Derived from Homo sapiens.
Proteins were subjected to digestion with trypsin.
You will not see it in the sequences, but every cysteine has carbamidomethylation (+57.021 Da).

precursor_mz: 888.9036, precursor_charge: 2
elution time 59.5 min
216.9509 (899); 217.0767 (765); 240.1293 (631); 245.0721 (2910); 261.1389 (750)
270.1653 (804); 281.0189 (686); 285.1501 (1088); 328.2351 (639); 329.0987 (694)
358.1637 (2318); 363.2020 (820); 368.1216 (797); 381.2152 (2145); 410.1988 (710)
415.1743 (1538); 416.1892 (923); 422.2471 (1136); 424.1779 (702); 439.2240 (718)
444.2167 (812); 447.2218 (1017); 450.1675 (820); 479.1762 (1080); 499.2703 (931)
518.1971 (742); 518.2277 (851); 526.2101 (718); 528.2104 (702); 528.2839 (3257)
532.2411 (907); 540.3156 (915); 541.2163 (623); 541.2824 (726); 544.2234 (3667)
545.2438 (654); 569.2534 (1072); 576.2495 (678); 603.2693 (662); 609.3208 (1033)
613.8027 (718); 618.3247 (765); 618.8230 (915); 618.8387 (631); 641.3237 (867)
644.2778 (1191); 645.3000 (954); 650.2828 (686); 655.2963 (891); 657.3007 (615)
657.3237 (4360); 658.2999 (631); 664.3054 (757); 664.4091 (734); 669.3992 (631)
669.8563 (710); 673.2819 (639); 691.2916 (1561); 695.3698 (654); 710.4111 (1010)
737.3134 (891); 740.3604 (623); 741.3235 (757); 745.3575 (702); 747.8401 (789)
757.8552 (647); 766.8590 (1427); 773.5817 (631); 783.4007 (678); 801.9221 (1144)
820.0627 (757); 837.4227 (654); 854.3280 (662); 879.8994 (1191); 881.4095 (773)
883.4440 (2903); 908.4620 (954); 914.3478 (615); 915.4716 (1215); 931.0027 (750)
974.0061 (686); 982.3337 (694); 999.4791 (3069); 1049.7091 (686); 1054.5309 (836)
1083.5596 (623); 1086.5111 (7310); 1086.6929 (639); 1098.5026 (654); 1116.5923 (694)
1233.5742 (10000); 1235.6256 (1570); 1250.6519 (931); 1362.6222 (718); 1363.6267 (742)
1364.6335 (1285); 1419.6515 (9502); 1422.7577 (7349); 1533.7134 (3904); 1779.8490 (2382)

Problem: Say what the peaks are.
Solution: 381.22 y3+ +YAK | 528.28 y4+ +F | 657.32 y5+ +E | 999.48 y8+ +DNI | 1086.51 y9+ +S | 1233.57 y10+ +F | 1362.62 y11+ +E | 1419.65 y12+ +G | 766.86 y13++ +I | 245.07 b2+ +DE | 358.16 b3+ +I | 415.17 b4+ +G | 544.22 b5+ +E | 691.29 b6+ +F | 363.20 y3-H2O+ | 757.86 y13-H2O++ | 526.21 b5-H2O+ | 673.28 b6-H2O+ | 879.90 parent-H2O++ | 447.22 int. IGEF | 479.18 int. EFSD | 1363.63 y11+ isotope

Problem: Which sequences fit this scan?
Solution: DEIGEFSDNIEFYAK (confidence 99%)

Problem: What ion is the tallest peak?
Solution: m/z 1233.5742: y10+, the last 10 residues (FSDNIEFYAK), charge 1+.

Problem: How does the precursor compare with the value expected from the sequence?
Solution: The computed m/z is 888.9018; the error is therefore +2.0 ppm.

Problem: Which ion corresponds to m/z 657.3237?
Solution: The peak at m/z 657.3237 belongs to y5+, i.e. the last 5 residues (EFYAK), charge 1+.